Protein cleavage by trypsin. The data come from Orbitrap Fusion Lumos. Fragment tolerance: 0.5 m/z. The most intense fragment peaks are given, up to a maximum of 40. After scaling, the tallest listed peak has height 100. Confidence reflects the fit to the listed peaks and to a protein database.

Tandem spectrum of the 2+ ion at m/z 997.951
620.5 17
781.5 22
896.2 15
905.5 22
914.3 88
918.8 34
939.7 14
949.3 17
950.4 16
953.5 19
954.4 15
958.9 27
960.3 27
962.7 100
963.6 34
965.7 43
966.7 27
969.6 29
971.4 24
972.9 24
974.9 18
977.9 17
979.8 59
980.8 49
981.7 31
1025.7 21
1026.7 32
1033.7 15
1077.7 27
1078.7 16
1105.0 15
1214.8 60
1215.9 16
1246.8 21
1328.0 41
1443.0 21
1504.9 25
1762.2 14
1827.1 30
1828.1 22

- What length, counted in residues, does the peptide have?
  18 residues long.

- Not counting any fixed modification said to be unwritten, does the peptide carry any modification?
  Negative.

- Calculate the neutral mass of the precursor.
  With 1.00728 as the proton mass, (m/z − 1.00728) × 2 = 1993.887 Da.

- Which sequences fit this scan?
    APPASEDIHDNVEEEQSK [99%]

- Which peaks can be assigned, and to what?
  620.5 -> y(5), 781.5 -> b(8), 914.3 -> y(16)^2, 918.8 -> b(9), 962.7 -> y(8), 963.6 -> y(8) M+1, 1033.7 -> b(10), 1077.7 -> y(9), 1078.7 -> y(9) M+1, 1214.8 -> y(10), 1215.9 -> y(10) M+1, 1246.8 -> b(12), 1328.0 -> y(11), 1443.0 -> y(12), 1504.9 -> b(14), 1827.1 -> y(16), 1828.1 -> y(16) M+1

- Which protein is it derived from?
  Uncharacterized protein (SELMODRAFT_446268, D8SPZ7), residues 1761 to 1778; it is shared, with other genes numbering 1.

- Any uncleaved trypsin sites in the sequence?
  Count: 0.

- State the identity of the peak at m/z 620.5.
  Assignment for m/z 620.5: y(5), i.e. the last 5 residues (EEQSK), charge 1+.